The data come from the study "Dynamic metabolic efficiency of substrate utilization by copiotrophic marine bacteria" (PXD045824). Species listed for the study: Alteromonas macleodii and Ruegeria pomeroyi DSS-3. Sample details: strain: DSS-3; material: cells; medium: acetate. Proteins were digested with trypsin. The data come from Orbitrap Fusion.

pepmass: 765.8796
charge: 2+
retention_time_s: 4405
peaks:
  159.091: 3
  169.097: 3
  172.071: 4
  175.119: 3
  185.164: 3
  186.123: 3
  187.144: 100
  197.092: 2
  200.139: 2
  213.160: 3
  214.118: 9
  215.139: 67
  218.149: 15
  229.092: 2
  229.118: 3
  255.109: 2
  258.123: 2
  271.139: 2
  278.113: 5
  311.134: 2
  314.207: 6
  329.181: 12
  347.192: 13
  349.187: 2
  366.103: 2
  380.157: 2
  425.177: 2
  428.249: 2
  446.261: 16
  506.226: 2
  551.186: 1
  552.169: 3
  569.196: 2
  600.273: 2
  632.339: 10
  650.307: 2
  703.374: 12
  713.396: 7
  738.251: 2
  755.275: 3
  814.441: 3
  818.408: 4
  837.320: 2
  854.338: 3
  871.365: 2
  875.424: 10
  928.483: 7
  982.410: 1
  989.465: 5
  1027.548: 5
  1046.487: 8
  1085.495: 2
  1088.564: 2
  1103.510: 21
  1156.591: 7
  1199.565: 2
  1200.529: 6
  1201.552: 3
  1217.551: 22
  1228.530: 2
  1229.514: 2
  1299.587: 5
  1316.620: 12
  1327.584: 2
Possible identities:
1. TIVNGGNGDAWVEAK | 99%
Elemental formula: C66H103N19O23 | Error: -1.8 ppm | Protein's organism: Ruegeria pomeroyi | Order not fixed by the main ion series: T1-I2, A14-K15
Matched peaks:
| m/z | ion |
|---|---|
| 218.149 | y2+ |
| 347.192 | y3+ |
| 446.261 | y4+ |
| 632.339 | y5+ |
| 703.374 | y6+ |
| 818.408 | y7+ |
| 875.424 | y8+ |
| 989.465 | y9+ |
| 1046.487 | y10+ |
| 1103.510 | y11+ |
| 1217.551 | y12+ |
| 1316.620 | y13+ |
| 215.139 | b2+ |
| 314.207 | b3+ |
| 428.249 | b4+ |
| 1085.495 | b11+ |
| 200.139 | y2-H2O+ |
| 329.181 | y3-H2O+ |
| 1200.529 | y12-NH3+ |
| 600.273 | y12-H2O++ |
| 1299.587 | y13-NH3+ |
| 650.307 | y13-NH3++ |
| 187.144 | a2+ |
| 172.071 | int(NG) |
| 185.164 | int(IV-CO) |
| 186.123 | int(VN-CO) |
| 213.160 | int(IV) |
| 214.118 | int(VN) |
| 229.092 | int(NGG) |
| 229.118 | int(VE) |
| 258.123 | int(AW) |
| 271.139 | int(VNG) |
| 159.091 | Imm-W |